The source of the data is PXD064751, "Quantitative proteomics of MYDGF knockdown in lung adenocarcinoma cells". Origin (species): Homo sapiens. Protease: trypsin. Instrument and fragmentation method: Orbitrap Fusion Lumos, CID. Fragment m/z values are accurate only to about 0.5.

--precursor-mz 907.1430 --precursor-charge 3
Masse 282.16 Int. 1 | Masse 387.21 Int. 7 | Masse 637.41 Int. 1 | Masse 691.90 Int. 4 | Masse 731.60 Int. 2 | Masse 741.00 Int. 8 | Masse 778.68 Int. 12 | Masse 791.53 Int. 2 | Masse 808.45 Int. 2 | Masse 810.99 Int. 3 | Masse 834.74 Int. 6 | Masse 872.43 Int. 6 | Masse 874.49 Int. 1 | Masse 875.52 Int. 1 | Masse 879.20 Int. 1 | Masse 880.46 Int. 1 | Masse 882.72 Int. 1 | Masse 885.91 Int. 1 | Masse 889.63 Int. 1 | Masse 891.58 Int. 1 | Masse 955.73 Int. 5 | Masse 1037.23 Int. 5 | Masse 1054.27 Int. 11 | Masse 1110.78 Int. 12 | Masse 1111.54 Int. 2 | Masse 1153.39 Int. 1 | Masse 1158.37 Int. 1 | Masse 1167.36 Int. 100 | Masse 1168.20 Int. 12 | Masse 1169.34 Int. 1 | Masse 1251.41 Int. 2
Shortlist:
  [TMT6plex]-M[Oxidation]VHFDLLHEDVSLQYFIPALS [99%]
Precursor mass error: +5.2 ppm
Share of listed intensity explained: 80%
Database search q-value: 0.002
Protein: Checkpoint protein HUS1 (HUS1, O60921)
Measured neutral mass: 2718.407 Da
Labelled peaks: 387.21 is y4; 691.90 is b15+++; 741.00 is b16+++; 778.68 is b17+++; 810.99 is b18+++; 872.43 is b20+++; 955.73 is b14++; 1037.23 is b15++; 1054.27 is y18++; 1110.78 is b16++; 1167.36 is b17++